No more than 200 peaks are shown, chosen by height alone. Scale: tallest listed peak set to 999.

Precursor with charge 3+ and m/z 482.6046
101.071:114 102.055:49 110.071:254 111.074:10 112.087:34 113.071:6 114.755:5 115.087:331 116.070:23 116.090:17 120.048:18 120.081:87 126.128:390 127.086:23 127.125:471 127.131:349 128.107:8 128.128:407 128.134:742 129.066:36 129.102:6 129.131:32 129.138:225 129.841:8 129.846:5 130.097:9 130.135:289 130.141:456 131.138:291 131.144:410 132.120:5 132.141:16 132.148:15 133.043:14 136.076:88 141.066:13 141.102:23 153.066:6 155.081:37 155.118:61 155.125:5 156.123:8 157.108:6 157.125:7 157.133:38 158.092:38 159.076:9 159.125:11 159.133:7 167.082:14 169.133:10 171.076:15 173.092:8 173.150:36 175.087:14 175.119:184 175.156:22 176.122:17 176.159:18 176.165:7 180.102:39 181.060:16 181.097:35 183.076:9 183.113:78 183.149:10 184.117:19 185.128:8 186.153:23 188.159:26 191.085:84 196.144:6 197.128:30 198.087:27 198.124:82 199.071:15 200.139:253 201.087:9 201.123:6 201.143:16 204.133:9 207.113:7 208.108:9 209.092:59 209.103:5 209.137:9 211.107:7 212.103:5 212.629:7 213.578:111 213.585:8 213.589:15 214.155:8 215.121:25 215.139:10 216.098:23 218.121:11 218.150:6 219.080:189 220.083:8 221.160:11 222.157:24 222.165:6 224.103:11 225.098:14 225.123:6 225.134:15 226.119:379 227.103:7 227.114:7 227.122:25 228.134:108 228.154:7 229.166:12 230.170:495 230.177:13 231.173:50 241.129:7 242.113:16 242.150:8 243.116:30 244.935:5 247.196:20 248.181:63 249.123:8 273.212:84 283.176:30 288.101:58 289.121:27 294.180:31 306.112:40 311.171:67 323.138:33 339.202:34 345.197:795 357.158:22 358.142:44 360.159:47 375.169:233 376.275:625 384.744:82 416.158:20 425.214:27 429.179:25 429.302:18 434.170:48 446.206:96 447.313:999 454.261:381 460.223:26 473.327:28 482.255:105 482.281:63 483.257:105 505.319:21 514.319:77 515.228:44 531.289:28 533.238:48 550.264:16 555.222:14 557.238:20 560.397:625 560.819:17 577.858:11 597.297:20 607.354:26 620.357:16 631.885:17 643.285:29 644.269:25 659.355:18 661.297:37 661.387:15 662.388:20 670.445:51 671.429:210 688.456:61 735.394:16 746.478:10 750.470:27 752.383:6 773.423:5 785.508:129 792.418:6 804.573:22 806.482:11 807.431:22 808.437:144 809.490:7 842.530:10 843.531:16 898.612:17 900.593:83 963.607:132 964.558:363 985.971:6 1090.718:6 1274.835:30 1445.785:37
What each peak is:
376.275,y1
447.313,y2
560.397,y3
688.456,y4
785.508,y5
228.134,b2
375.169,b3
446.206,b4
533.238,b5
661.297,b6
429.302,y2-H2O
670.445,y4-H2O
671.429,y4-NH3
384.744,y5-NH3(2+)
211.107,b2-NH3
311.171,b3-CH4SO
357.158,b3-H2O
358.142,b3-NH3
429.179,b4-NH3
515.228,b5-H2O
597.297,b6-CH4SO
643.285,b6-H2O
644.269,b6-NH3
200.139,a2
288.101,int. M(+15.99)AS-H2O
306.112,int. M(+15.99)AS
339.202,int. PQL
434.170,int. M(+15.99)ASQ
101.071,imm. Q
230.170,intact tag
126.128,reporter
127.125,reporter
127.131,reporter
128.128,reporter
128.134,reporter
129.131,reporter
129.138,reporter
130.135,reporter
130.141,reporter
131.138,reporter
131.144,reporter
132.141,reporter isotope
132.148,reporter isotope
201.143,a2 isotope
231.173,intact tag isotope
Shortlist:
  NLM(+15.99)ASQPQLAK(+229.16) [confident]
PTMs: oxidation on M3 and a TMT 6/10/11-plex tag on K11 | Theoretical neutral mass: 1444.7911 Da | Precursor mass error: +0.6 ppm | Explained intensity: 58% | Bond coverage: 9 of 10 | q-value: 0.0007 | From protein: Plakophilin-1 (PKP1, Q13835) | Stretches of unproven order: N1-L2

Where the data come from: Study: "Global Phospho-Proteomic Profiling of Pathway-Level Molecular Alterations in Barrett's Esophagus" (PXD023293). The sample was prepared from Homo sapiens. Experimental condition: material: esophageal biopsy; multiplexed: Barrett's esophagus, paired adjacent normal and non-Barrett's control biopsies. The digesting enzyme was trypsin. The experiment used Q Exactive HF-X as its mass spectrometer. The software merged each recognised isotope cluster into one peak at charge 1.